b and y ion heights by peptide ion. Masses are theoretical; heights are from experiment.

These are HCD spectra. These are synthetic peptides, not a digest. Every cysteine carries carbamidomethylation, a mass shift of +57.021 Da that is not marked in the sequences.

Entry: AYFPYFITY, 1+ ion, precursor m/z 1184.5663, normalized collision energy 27
182.081; 0.005 [y1]
235.108; 0.207 [b2]
283.129; 0.199 [y2]
382.176; 0.288 [b3]
396.213; 0.033 [y3]
479.229; 0.390 [b4]
543.281; 0.126 [y4]
642.292; 0.652 [b5]
706.345; 0.021 [y5]
789.361; 0.915 [b6]
803.397; 1.000 [y6]
902.445; 0.373 [b7]
950.466; 0.355 [y7]
1003.492; 0.086 [b8]

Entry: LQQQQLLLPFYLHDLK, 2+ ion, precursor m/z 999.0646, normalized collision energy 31
147.113; 0.012 [y1]
242.150; 0.258 [b2]
260.197; 0.046 [y2]
370.208; 0.179 [b3]
375.224; 0.060 [y3]
498.267; 0.130 [b4]
512.283; 0.233 [y4]
625.367; 0.113 [y5]
626.326; 0.089 [b5]
739.410; 0.124 [b6]
788.430; 0.104 [y6]
852.494; 0.085 [b7]
869.470; 0.067 [b14++]
935.499; 0.048 [y7]
965.578; 0.039 [b8]
1032.551; 1.000 [y8]
1145.635; 0.312 [y9]
1258.719; 0.250 [y10]
1371.803; 0.132 [y11]
1499.862; 0.069 [y12]
1627.921; 0.023 [y13]

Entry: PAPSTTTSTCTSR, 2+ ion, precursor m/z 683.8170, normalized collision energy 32
169.097; 0.204 [b2]
175.119; 0.024 [y1]
262.151; 0.024 [y2]
363.199; 0.016 [y3]
523.229; 0.031 [y4]
599.772; 1.000 [y11++]
624.277; 0.052 [y5]
635.291; 0.108 [y12++]
711.309; 0.150 [y6]
812.357; 0.182 [y7]
913.404; 0.181 [y8]
1014.452; 0.191 [y9]
1101.484; 0.196 [y10]
1198.537; 0.307 [y11]
1269.574; 0.030 [y12]

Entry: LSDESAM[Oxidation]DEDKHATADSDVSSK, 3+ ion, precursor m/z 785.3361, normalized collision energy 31
147.113; 0.465 [y1]
201.123; 0.659 [b2]
234.145; 0.359 [y2]
316.150; 0.450 [b3]
321.177; 0.826 [y3]
420.245; 0.702 [y4]
559.260; 0.448 [y11++]
622.304; 0.678 [y6]
623.307; 0.446 [y12++]
737.331; 0.336 [y7]
745.342; 0.299 [y14++]
802.855; 0.344 [y15++]
808.368; 0.365 [y8]
876.373; 0.435 [y16++]
909.416; 1.000 [y9]
911.892; 0.685 [y17++]
955.408; 0.714 [y18++]
967.881; 0.171 [b18++]
980.453; 0.749 [y10]
1019.929; 0.340 [y19++]
1077.442; 0.542 [y20++]
1104.448; 0.145 [b21++]
1117.512; 0.575 [y11]
1120.958; 0.781 [y21++]
1245.607; 0.164 [y12]

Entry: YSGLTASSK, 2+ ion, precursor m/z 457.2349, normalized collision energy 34
147.113; 0.480 [y1]
234.145; 0.197 [y2]
251.103; 0.278 [b2]
321.177; 0.473 [y3]
392.214; 0.382 [y4]
493.262; 0.573 [y5]
606.346; 0.116 [y6]
663.367; 0.756 [y7]
750.399; 1.000 [y8]

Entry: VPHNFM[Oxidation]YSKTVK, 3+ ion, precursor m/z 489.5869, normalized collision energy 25
147.113; 0.150 [y1]
197.128; 0.189 [b2]
246.181; 0.026 [y2]
281.682; 0.019 [y5++]
298.153; 0.017 [b5++]
334.187; 0.053 [b3]
347.229; 0.050 [y3]
363.213; 0.041 [y6++]
371.671; 0.050 [b6++]
436.731; 0.031 [y7++]
448.230; 0.025 [b4]
453.202; 0.005 [b7++]
475.324; 0.063 [y4]
496.718; 0.008 [b8++]
510.265; 0.068 [y8++]
560.766; 0.009 [b9++]
562.356; 0.116 [y5]
567.287; 0.253 [y9++]
595.299; 0.056 [b5]
611.290; 0.094 [b10++]
635.816; 1.000 [y10++]
660.824; 0.062 [b11++]
684.342; 0.911 [y11++]
725.419; 0.162 [y6]
742.334; 0.040 [b6]
872.455; 0.017 [y7]
905.397; 0.012 [b7]
992.429; 0.009 [b8]
1019.523; 0.019 [y8]
1120.524; 0.005 [b9]
1133.566; 0.035 [y9]
1221.572; 0.005 [b10]

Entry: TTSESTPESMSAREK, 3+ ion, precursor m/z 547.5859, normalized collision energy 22
147.113; 0.002 [y1]
203.103; 0.220 [b2]
290.135; 0.003 [b3]
404.703; 0.010 [y7++]
419.177; 0.011 [b4]
506.209; 0.002 [b5]
517.750; 0.031 [y9++]
568.274; 0.026 [y10++]
590.326; 0.006 [y5]
611.790; 0.106 [y11++]
676.312; 0.088 [y12++]
719.828; 1.000 [y13++]
770.351; 0.059 [y14++]
808.398; 0.005 [y7]
1034.494; 0.008 [y9]

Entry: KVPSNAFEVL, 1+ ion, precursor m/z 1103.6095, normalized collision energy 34
132.102; 0.029 [y1]
228.171; 0.101 [b2]
231.170; 0.058 [y2]
325.223; 0.042 [b3]
360.213; 0.021 [y3]
412.255; 0.053 [b4]
507.281; 0.033 [y4]
526.298; 0.072 [b5]
597.336; 0.218 [b6]
744.404; 0.235 [b7]
873.446; 0.517 [b8]
876.446; 1.000 [y8]
972.515; 0.420 [b9]
975.515; 0.076 [y9]

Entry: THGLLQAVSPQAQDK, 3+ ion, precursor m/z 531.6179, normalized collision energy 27
147.113; 0.022 [y1]
239.114; 0.069 [b2]
261.655; 0.010 [b5++]
262.140; 0.025 [y2]
295.151; 0.018 [y5++]
296.135; 0.020 [b3]
325.685; 0.176 [b6++]
343.677; 0.526 [y6++]
361.203; 0.358 [b7++]
387.193; 0.274 [y7++]
390.198; 0.032 [y3]
409.219; 0.088 [b4]
410.737; 0.074 [b8++]
436.727; 0.027 [y8++]
454.253; 0.187 [b9++]
461.235; 0.123 [y4]
522.303; 0.152 [b5]
589.294; 0.076 [y5]
650.362; 0.266 [b6]
686.347; 0.882 [y6]
721.399; 0.859 [b7]
773.379; 1.000 [y7]
820.468; 0.153 [b8]
872.447; 0.162 [y8]
907.500; 0.072 [b9]
943.484; 0.118 [y9]

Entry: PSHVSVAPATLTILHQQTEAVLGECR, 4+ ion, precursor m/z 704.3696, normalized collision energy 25
175.119; 0.024 [y1]
317.652; 0.139 [y5++]
335.150; 0.072 [y2]
339.682; 0.046 [b7++]
367.187; 0.042 [y6++]
388.208; 0.050 [b8++]
421.219; 0.040 [b4]
423.727; 0.035 [b9++]
464.192; 0.100 [y3]
474.251; 0.092 [b10++]
508.251; 0.016 [b5]
517.750; 0.014 [y9++]
521.214; 1.000 [y4]
530.793; 0.040 [b11++]
581.317; 0.089 [b12++]
594.328; 0.018 [b17+++]
607.320; 0.049 [b6]
623.328; 0.019 [y16+++]
628.011; 0.060 [b18+++]
634.298; 0.606 [y5]
637.859; 0.022 [b13++]
671.025; 0.102 [b19+++]
678.357; 0.225 [b7]
694.401; 0.038 [b14++]
694.704; 0.102 [b20+++]
713.041; 0.097 [y19+++]
714.338; 0.052 [y12++]
727.727; 0.022 [b21+++]
733.366; 0.117 [y6]
762.930; 0.022 [b15++]
770.880; 0.077 [y13++]
804.403; 0.132 [y7]
826.960; 0.025 [b16++]
827.422; 0.091 [y14++]
827.443; 0.091 [b24+++]
846.447; 0.045 [b9]
877.462; 0.038 [y24+++]
877.946; 0.215 [y15++]
890.989; 0.070 [b17++]
934.488; 0.084 [y16++]
941.513; 0.043 [b18++]
947.495; 0.051 [b10]
985.012; 0.048 [y17++]
1006.034; 0.095 [b19++]
1041.553; 0.313 [b20++]
1060.579; 0.035 [b11]
1091.087; 0.158 [b21++]

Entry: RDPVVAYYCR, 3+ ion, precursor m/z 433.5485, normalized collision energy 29
175.119; 0.147 [y1]
249.610; 0.019 [y3++]
272.135; 0.217 [b2]
335.150; 0.137 [y2]
369.188; 0.176 [b3]
468.257; 1.000 [b4]
498.213; 0.509 [y3]
567.325; 0.473 [b5]
638.362; 0.281 [b6]
661.276; 0.583 [y4]
732.313; 0.725 [y5]
801.425; 0.024 [b7]
831.382; 0.138 [y6]

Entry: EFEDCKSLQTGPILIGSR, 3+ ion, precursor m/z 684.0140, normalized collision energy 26
175.119; 0.029 [y1]
216.632; 0.005 [y4++]
262.151; 0.036 [y2]
273.174; 0.022 [y5++]
277.118; 0.145 [b2]
319.172; 0.377 [y3]
378.242; 0.607 [y7++]
406.161; 0.037 [b3]
406.753; 0.107 [y8++]
432.257; 0.515 [y4]
448.676; 0.007 [b7++]
457.277; 0.117 [y9++]
505.218; 0.011 [b8++]
521.188; 0.013 [b4]
521.306; 0.034 [y10++]
545.341; 0.624 [y5]
569.248; 0.019 [b9++]
619.772; 0.025 [b10++]
648.282; 0.028 [b11++]
658.425; 0.179 [y6]
681.218; 0.021 [b5]
685.412; 0.076 [y13++]
696.809; 0.022 [b12++]
753.351; 0.020 [b13++]
755.477; 1.000 [y7]
765.427; 0.150 [y14++]
809.313; 0.015 [b6]
809.893; 0.018 [b14++]
812.499; 0.596 [y8]
822.941; 0.271 [y15++]
887.462; 0.510 [y16++]
896.345; 0.024 [b7]
913.547; 0.582 [y9]
960.996; 0.024 [y17++]
1009.430; 0.066 [b8]
1041.605; 0.099 [y10]
1137.488; 0.039 [b9]
1154.689; 0.017 [y11]
1238.536; 0.027 [b10]
1241.721; 0.036 [y12]
1295.557; 0.033 [b11]
1505.694; 0.005 [b13]

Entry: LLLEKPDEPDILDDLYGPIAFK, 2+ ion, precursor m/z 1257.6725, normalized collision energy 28
147.113; 0.040 [y1]
227.175; 0.376 [b2]
294.181; 0.081 [y2]
340.259; 0.304 [b3]
365.218; 0.146 [y3]
469.302; 0.600 [b4]
575.355; 0.190 [y5]
597.397; 0.257 [b5]
632.377; 0.361 [y6]
694.450; 0.070 [b6]
795.440; 0.149 [y7]
803.914; 0.049 [b14++]
809.477; 0.167 [b7]
908.524; 0.275 [y8]
938.519; 0.365 [b8]
959.478; 0.044 [y17++]
1023.525; 0.634 [y18++]
1023.551; 0.634 [y9]
1088.046; 0.197 [y19++]
1111.086; 0.044 [b20++]
1138.578; 0.097 [y10]
1144.589; 0.217 [y20++]
1150.599; 0.137 [b10]
1201.130; 0.027 [y21++]
1251.662; 0.113 [y11]
1263.683; 0.057 [b11]
1364.746; 0.113 [y12]
1376.767; 0.058 [b12]
1491.794; 0.096 [b13]
1576.826; 0.430 [y14]
1606.821; 0.085 [b14]
1705.868; 0.138 [y15]
1719.905; 0.056 [b15]
1820.895; 0.044 [y16]
1882.968; 0.122 [b16]
1917.948; 1.000 [y17]
1939.990; 0.043 [b17]

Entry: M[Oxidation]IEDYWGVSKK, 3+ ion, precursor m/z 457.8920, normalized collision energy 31
147.113; 0.136 [y1]
181.624; 0.009 [y3++]
231.158; 0.044 [y4++]
259.668; 0.067 [y5++]
261.127; 0.112 [b2]
275.208; 0.104 [y2]
352.708; 0.052 [y6++]
362.240; 0.370 [y3]
390.169; 0.071 [b3]
434.240; 0.044 [y7++]
461.308; 0.144 [y4]
491.753; 0.027 [y8++]
505.196; 0.217 [b4]
518.330; 1.000 [y5]
556.275; 0.049 [y9++]
612.817; 0.008 [y10++]
668.260; 0.033 [b5]
704.409; 0.179 [y6]
867.472; 0.035 [y7]
982.499; 0.031 [y8]
1111.542; 0.007 [y9]